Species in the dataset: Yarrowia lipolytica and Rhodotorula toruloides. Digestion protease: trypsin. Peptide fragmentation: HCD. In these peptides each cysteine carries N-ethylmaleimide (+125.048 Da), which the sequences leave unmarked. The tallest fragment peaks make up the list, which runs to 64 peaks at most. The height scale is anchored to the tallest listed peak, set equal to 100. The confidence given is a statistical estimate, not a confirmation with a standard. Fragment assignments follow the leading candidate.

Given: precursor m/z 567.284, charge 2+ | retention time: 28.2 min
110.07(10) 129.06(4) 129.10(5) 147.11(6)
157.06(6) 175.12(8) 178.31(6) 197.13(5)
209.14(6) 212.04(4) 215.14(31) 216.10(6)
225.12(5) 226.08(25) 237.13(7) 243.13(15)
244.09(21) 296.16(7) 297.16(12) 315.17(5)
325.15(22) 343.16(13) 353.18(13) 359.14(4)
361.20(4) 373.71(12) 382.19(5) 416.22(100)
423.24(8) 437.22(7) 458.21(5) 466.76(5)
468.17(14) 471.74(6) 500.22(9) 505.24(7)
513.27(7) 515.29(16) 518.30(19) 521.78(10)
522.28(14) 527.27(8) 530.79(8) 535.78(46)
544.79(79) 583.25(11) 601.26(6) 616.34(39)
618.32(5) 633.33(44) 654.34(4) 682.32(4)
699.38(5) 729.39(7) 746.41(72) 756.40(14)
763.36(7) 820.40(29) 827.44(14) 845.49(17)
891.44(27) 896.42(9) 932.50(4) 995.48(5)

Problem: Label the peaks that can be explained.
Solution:
m/z 175.12: y1
m/z 416.22: y4
m/z 515.29: y5
m/z 616.34: y6
m/z 382.19: y7(2+)
m/z 820.40: y8
m/z 891.44: y9
m/z 243.13: b2
m/z 699.38: y7-CH4SO
m/z 756.40: y8-CH4SO
m/z 827.44: y9-CH4SO
m/z 437.22: y9-H2O(2+)
m/z 225.12: b2-H2O
m/z 296.16: b3-H2O
m/z 353.18: b4-H2O
m/z 500.22: b5-H2O
m/z 601.26: b6-H2O
m/z 654.34: b7-CH4SO
m/z 215.14: a2

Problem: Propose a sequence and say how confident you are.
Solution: ELAGM(ox)TVPSGR
Posterior probability: 0.99